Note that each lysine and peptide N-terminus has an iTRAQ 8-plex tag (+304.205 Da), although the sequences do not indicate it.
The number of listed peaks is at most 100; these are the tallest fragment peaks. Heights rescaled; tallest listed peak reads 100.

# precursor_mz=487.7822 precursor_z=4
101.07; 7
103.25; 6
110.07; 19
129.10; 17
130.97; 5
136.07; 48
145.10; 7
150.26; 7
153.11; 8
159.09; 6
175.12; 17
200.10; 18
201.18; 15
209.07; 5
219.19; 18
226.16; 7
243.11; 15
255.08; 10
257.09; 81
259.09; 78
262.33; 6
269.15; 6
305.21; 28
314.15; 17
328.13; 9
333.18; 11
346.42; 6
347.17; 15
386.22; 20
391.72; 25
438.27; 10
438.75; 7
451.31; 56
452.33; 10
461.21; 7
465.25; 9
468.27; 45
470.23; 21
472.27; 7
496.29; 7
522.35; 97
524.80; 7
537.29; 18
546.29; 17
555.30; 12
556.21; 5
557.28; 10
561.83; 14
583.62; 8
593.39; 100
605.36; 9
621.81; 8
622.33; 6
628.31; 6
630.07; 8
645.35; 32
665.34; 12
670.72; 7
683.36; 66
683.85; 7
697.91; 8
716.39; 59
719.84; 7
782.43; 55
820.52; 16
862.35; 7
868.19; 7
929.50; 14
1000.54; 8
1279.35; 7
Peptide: YSQVFAQNIAAK
Certainty: confident
Also possible: none
Modifications: only the fixed ones
Theoretical neutral mass: 1947.1039 Da
Precursor mass error: -2.2 ppm
Bond coverage: 10 of 11
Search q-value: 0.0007
Order taken from the database: N8-I9
Annotation: 593.39 y3+, 522.35 y2+, 683.36 b3+, 451.31 y1+, 782.43 b4+, 136.07 Imm-Y, 468.27 b1+, 305.21 intact tag, 200.10 internal AQ, 537.29 b2-H2O+, 820.52 y5+, 347.17 internal FAQ, 243.11 internal QN, 929.50 b5+, 555.30 b2+, 1000.54 b6+, 101.07 Imm-Q, 461.21 internal FAQN, 226.16 y1++

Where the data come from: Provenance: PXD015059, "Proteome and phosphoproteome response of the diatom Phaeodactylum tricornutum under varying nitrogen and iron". This sample is of Phaeodactylum tricornutum origin. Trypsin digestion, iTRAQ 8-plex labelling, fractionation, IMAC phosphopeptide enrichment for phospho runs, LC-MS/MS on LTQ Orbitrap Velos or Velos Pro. The sample: material: cells. Proteolysis: trypsin. Spectra from LTQ Orbitrap Velos.